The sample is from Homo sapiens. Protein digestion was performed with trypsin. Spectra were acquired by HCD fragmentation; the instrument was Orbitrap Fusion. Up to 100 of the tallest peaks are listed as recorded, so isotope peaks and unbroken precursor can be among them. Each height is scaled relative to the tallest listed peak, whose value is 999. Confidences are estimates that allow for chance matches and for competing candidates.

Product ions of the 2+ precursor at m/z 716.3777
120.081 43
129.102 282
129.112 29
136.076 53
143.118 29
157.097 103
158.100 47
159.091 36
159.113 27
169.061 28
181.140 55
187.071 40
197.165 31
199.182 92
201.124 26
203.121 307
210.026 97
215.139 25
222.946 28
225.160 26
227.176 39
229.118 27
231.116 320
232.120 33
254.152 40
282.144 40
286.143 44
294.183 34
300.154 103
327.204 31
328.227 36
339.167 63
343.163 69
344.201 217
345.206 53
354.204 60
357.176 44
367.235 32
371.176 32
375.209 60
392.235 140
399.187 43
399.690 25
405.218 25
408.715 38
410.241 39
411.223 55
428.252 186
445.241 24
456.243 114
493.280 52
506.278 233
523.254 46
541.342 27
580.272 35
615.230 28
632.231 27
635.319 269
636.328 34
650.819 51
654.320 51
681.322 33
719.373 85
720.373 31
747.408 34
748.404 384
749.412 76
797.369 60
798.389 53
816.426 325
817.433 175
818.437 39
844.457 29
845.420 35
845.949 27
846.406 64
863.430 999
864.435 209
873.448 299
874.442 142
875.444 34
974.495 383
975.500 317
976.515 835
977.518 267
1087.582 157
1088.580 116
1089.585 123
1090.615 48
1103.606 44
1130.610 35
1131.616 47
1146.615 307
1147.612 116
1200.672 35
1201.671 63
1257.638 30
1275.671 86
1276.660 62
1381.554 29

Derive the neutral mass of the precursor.
Result 1430.741 Da; calc: (m/z − 1.00728) × 2.

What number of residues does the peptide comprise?
Residue count: 13.

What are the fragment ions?
181.140 y1 +R(+6.02); 392.235 y3 +PN; 506.278 y4 +N; 635.319 y5 +E; 748.404 y6 +I; 863.430 y7 +D; 976.515 y8 +I; 1089.585 y9 +L; 1146.615 y10 +G; 1275.671 y11 +E; 157.097 b2 +GV; 286.143 b3 +E; 343.163 b4 +G; 456.243 b5 +L; 375.209 y3-NH3; 845.420 y7-H2O; 846.406 y7-NH3; 1257.638 y11-H2O; 129.102 a2; 428.252 a5; 169.061 internal EG-H2O; 187.071 internal EG; 199.182 internal LI-CO; 201.124 internal VE-CO; 227.176 internal LI; 229.118 internal VE; 282.144 internal EGL-H2O; 300.154 internal EGL; 339.167 internal IEN-H2O; 357.176 internal IEN; 636.328 y5+i; 749.412 y6+i; 864.435 y7+i; 977.518 y8+i; 1147.612 y10+i

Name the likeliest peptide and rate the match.
GVEGLIDIENPNR(+6.02) (99%)

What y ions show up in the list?
y1, y3, y4, y5, y6, y7, y8, y9, y10 and y11.

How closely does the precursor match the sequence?
Error -3.7 ppm vs. calculated m/z 716.3803.

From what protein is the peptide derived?
28 kDa heat- and acid-stable phosphoprotein (PDAP1, Q13442), residues 76 to 88.